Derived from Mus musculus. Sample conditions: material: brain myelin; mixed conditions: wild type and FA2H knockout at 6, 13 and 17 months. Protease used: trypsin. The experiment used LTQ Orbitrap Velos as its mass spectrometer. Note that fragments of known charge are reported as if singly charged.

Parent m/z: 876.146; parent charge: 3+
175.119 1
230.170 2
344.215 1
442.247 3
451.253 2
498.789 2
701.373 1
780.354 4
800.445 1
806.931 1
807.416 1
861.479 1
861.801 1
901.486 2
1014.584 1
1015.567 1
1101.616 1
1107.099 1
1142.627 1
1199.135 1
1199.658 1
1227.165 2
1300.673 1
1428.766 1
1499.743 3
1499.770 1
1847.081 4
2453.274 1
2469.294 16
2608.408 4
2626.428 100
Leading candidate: (tmt)-NAGQTVTIIAQYK(tmt)PEEYSR
How sure: 0.90
Modifications: a TMT 6/10/11-plex tag on the N-terminus and a TMT 6/10/11-plex tag on K13 | Molecular formula: C111[13C]8H190N28[15N]2O36 | Theoretical neutral mass: 2625.4168 Da | Share of listed intensity explained: 74% | Bonds covered: 10 of 18 | Neutral mass: 2625.416 Da
Marked peaks: 175.119 = y1, 230.170 = cleaved tag, 344.215 = b1, 701.373 = b5, 780.354 = y6, 800.445 = b6, 806.931 = y11^2, 901.486 = b7, 1014.584 = b8, 1101.616 = b16^2, 1300.673 = y8, 1499.770 = y10, 1847.081 = b13, 2626.428 = p